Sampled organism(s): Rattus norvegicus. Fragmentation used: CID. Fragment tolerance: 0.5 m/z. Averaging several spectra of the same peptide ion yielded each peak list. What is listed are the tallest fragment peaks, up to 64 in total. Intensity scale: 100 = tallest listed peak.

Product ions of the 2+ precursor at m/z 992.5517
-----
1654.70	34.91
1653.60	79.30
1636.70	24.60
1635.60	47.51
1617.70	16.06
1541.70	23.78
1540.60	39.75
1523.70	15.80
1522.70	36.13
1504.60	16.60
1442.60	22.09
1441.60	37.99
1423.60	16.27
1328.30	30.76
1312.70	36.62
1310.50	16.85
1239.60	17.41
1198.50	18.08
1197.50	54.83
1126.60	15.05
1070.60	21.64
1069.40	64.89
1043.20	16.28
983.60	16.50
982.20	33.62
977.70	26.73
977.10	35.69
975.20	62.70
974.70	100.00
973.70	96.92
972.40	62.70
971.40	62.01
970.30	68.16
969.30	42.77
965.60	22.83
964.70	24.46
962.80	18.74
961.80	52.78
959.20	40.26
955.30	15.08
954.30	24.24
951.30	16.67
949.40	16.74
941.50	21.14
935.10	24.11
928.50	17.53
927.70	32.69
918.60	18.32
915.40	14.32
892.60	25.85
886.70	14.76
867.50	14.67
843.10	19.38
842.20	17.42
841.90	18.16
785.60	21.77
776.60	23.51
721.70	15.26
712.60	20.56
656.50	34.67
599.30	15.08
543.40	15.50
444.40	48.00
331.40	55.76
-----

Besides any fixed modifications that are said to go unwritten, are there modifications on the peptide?
No, there is none to report.

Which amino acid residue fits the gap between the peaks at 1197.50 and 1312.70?
Peak-to-peak difference 115.20; matches aspartate (D), residue mass 115.03.

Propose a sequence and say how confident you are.
EATIQEDKGATAILVLPSK, 0.99

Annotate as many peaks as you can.
444.40 -> y4, 543.40 -> y5 or b5, 599.30 -> y12(2+) or b12-H2O(2+), 656.50 -> y6 or y13(2+), 721.70 -> y14(2+) or b14(2+), 785.60 -> y15(2+), 841.90 -> y16(2+), 892.60 -> y17(2+), 915.40 -> b8, 941.50 -> y9, 954.30 -> b9-H2O, 972.40 -> b9, 983.60 -> prec-H2O(2+), 1043.20 -> b10, 1069.40 -> y11, 1070.60 -> y11 isotope, 1197.50 -> y12, 1198.50 -> y12 isotope, 1310.50 -> b13-H2O, 1312.70 -> y13, 1328.30 -> b13, 1423.60 -> b14-H2O or y14-H2O, 1441.60 -> y14 or b14, 1522.70 -> b15-H2O, 1540.60 -> b15, 1541.70 -> b15 isotope, 1653.60 -> b16, 1654.70 -> b16 isotope